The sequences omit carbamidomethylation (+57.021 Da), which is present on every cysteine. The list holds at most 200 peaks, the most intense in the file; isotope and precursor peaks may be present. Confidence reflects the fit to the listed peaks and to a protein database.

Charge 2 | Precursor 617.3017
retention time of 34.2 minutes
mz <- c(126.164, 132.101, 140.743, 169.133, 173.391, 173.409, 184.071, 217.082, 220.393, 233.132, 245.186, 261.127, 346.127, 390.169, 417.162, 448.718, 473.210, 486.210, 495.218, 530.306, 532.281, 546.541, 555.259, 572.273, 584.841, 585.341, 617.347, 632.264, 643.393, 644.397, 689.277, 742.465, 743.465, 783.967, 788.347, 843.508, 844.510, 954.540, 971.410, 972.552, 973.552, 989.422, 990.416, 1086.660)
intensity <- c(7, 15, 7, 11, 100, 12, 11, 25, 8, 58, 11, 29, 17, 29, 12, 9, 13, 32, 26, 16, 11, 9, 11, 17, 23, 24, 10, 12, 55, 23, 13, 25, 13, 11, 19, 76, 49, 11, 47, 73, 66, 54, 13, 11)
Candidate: TDEASQGVNSIL
How sure: 0.99
Molecular formula: C50H84N14O22
Theoretical neutral mass: 1232.5885 Da
Mass error: +0.3 ppm
Share of listed intensity explained: 21%
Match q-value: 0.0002
Precursor neutral mass: 1232.589 Da
Peptide ends: one end was not made by the enzyme
Order not shown by the fragments: T1-D2, S5-Q6, N9-S10
Matched peaks:
mz,ion
132.10,y1
217.08,b2
245.19,y2
346.13,b3
417.16,b4
632.26,b6
689.28,b7
788.35,b8
971.41,b10-H2O
989.42,b10
990.42,b10 isotope

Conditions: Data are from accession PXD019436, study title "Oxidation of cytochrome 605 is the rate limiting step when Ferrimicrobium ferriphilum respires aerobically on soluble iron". Derived from Ferrimicrobium acidiphilum DSM 19497. Experimental condition: run type: fraction series; strain: DSM 19497; material: cells; fraction: basic reverse phase fraction 04. Digestion of the proteins employed trypsin. The fragmentation method was HCD, and the measurements were made on Orbitrap Fusion.